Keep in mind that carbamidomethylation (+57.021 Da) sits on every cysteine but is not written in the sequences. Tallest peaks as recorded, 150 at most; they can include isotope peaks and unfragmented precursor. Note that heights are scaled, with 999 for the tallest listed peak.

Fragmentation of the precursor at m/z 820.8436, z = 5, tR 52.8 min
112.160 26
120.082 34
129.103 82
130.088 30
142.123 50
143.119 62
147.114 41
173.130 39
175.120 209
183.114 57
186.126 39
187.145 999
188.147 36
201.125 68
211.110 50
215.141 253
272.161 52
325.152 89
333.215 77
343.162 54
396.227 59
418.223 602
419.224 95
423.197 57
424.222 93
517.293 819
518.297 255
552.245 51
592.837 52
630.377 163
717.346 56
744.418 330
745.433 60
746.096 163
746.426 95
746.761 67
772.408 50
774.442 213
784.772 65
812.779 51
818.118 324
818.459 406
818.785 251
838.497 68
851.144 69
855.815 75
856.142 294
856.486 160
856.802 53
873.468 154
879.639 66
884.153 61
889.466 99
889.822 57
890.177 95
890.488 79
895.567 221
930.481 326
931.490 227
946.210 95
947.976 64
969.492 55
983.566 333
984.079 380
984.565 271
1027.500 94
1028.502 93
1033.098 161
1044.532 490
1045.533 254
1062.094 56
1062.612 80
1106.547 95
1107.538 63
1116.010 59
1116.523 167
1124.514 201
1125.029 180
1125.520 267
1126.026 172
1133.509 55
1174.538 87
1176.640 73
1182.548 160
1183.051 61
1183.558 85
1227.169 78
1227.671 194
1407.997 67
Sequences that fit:
  EVNVYKSEDSLGLTITDNGVGYAFIKRIKDGGVIDSVK: 90%
Intensity explained: 20%
Cleavages seen: 10 of 37
Source protein: PDZ domain-containing protein GIPC2 (GIPC2, Q8TF65)
Protein positions: 117-154
Taxon: Homo sapiens
Order taken from the database: E1-N3, V4-T14, T16-D17, N18-G19, G21-K29, G31-D35, S36-V37
Matched peaks:
818.459: y23³⁺+i
983.566: y18²⁺
818.118: y23³⁺
774.442: y8
746.096: y21³⁺
1033.098: y19²⁺
889.466: y9
746.426: y21³⁺+i
424.222: b4-H2O
325.152: b3-H2O
129.103: y1-H2O
333.215: y3
855.815: y24³⁺
201.125: a2
746.761: y21³⁺+2i
1133.509: b10-H2O
343.162: b3
272.161: y5-H2O²⁺
211.110: b2-H2O
147.114: y1
120.082: Imm-F
130.088: y1-NH3

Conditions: Sampled organism(s): Homo sapiens. Proteolytic enzyme: trypsin. Ions fragmented via HCD.